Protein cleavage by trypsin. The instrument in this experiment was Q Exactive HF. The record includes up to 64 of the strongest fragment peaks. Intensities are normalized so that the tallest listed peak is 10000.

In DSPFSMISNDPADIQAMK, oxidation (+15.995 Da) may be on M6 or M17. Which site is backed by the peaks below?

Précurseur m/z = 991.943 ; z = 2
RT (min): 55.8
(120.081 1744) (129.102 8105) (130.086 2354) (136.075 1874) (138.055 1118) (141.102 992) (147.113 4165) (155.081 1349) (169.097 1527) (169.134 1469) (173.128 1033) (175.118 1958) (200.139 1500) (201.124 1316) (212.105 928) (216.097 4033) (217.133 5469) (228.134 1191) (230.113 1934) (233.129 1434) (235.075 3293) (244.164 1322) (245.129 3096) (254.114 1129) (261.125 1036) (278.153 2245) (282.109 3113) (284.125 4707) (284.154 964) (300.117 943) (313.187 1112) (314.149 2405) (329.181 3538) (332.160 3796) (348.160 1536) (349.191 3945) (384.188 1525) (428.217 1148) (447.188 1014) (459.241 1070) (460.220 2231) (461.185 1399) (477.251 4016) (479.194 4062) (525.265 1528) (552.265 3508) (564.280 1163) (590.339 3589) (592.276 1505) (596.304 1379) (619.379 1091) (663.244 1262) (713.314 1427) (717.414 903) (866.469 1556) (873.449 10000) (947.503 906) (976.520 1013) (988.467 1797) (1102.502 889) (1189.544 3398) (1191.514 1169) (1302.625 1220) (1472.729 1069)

Checked against y3+ at 349.191, y4+ at 477.251 and y8+ at 873.449: M6 fits, no fit for M17. So it is M6: DSPFSM[+15.9949]ISNDPADIQAMK.

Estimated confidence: almost certain
Annotation: 147.11 [y1+]; 278.15 [y2+]; 349.19 [y3+]; 477.25 [y4+]; 590.34 [y5+]; 873.45 [y8+]; 988.47 [y9+]; 1102.50 [y10+]; 1189.54 [y11+]; 1302.63 [y12+]; 300.12 [b3+]; 447.19 [b4+]; 129.10 [y1-H2O+]; 130.09 [y1-NH3+]; 261.13 [y2-NH3+]; 332.16 [y3-NH3+]; 459.24 [y4-H2O+]; 460.22 [y4-NH3+]; 282.11 [b3-H2O+]; 663.24 [b6-H2O+]; 284.13 [internal DPA]; 313.19 [internal IQA]; 348.16 [internal SM[+15.9949]I]; 428.22 [internal ADIQ]; 479.19 [internal PFSM[+15.9949]]; 525.27 [internal PADIQ]; 592.28 [internal PFSM[+15.9949]I]; 596.30 [internal PADIQA]; 120.08 [F immonium]